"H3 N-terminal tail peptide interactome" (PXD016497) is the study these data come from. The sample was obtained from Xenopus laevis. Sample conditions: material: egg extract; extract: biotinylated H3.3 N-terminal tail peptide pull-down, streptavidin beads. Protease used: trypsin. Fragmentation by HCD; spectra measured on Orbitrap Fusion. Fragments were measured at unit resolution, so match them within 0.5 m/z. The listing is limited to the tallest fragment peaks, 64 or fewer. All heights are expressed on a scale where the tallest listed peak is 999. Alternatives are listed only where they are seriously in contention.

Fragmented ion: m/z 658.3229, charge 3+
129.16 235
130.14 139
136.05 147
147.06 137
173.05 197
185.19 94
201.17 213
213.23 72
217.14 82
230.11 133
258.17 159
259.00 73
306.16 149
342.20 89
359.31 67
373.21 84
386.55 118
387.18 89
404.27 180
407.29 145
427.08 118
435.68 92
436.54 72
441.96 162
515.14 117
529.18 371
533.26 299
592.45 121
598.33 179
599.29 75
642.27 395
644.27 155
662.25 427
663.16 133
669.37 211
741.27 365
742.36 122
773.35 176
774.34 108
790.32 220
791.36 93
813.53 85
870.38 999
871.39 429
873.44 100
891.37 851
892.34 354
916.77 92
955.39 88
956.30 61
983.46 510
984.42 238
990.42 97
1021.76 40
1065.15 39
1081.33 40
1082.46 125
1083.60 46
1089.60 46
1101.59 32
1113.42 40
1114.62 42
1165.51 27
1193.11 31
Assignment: DEFHIVEIVTQEEGAEK (confidence 99%)
Elemental formula: C86H133N21O32
Precursor error: +2.2 ppm
Species: Xenopus laevis
Neutral mass: 1971.947 Da
Order not fixed by the main ion series: D1-H4, G14-E16
What each peak is: 129.16: y1-H2O | 147.06: y1 | 217.14: a2 | 258.17: y2-H2O | 387.18: y4-NH3 | 404.27: y4 | 435.68: b7++ | 515.14: y5-H2O | 529.18: b4 | 533.26: y5 | 592.45: b10++ | 642.27: b5 | 644.27: y6-H2O | 662.25: y6 | 663.16: y6 M+1 | 741.27: b6 | 742.36: b6 M+1 | 773.35: y7-NH3 | 774.34: y7-NH3 M+1 | 790.32: y7 | 870.38: b7 | 871.39: b7 M+1 | 891.37: y8 | 892.34: y8 M+1 | 983.46: b8 | 984.42: b8 M+1 | 990.42: y9 | 1082.46: b9 | 1083.60: b9 M+1 | 1165.51: b10-H2O